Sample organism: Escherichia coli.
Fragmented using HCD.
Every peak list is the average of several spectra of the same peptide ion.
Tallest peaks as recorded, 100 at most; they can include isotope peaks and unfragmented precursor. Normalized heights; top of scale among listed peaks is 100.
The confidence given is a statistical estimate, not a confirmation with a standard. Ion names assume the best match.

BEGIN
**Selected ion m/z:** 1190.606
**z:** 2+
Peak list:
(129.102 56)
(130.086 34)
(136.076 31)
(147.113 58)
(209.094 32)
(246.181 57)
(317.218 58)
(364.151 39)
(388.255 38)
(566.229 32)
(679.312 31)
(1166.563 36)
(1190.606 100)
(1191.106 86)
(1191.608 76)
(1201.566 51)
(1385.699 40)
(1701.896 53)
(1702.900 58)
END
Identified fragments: 147.113 is y1, 246.181 is y2, 317.218 is y3, 388.255 is y4, 1701.896 is y16, 566.229 is b5, 679.312 is b6, 1166.563 is b10, 129.102 is y1-H2O, 130.086 is y1-NH3, 1190.606 is precursor²⁺, 364.151 is internal SEF, 1191.106 is precursor²⁺ iso1, 1191.608 is precursor²⁺ iso2, 1702.900 is y16 iso1
Call: AMSEFLPFSRPAMGVEELAAVK [90%]
Mods: none
Backbone bonds with an ion: 7 of 21
Source protein: UDP-4-amino-4-deoxy-L-arabinose--oxoglutarate aminotransferase (arnB, P77690)
Position in protein: 6-27